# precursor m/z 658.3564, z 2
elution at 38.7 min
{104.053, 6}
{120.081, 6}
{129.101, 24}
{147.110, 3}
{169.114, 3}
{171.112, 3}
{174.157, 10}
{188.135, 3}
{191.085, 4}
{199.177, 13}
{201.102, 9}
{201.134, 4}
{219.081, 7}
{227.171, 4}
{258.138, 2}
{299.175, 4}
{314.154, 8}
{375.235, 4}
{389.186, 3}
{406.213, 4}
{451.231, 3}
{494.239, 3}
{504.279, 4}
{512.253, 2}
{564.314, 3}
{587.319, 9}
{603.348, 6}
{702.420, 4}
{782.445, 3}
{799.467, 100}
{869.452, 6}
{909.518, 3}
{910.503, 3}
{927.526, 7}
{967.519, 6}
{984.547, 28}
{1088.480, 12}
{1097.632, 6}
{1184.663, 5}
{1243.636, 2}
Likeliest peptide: MSLGQPVVESLR
Confidence in the match: 99%
PTMs: none; Theoretical neutral mass: 1314.6966 Da; Error: +1.3 ppm; Intensity explained: 62%; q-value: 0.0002; Order not fixed by the main ion series: S10-R12
Matched peaks:
* 104.053 = imm M
* 171.112 = internal LG
* 191.085 = a(2)
* 219.081 = b(2)
* 314.154 = b(3)-H2O
* 375.235 = y(3)
* 389.186 = b(4)
* 504.279 = y(4)
* 603.348 = y(5)
* 702.420 = y(6)
* 782.445 = y(7)-NH3
* 799.467 = y(7)
* 909.518 = y(8)-H2O
* 910.503 = y(8)-NH3
* 927.526 = y(8)
* 967.519 = y(9)-NH3
* 984.547 = y(9)
* 1097.632 = y(10)
* 1184.663 = y(11)

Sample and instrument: Digested with trypsin.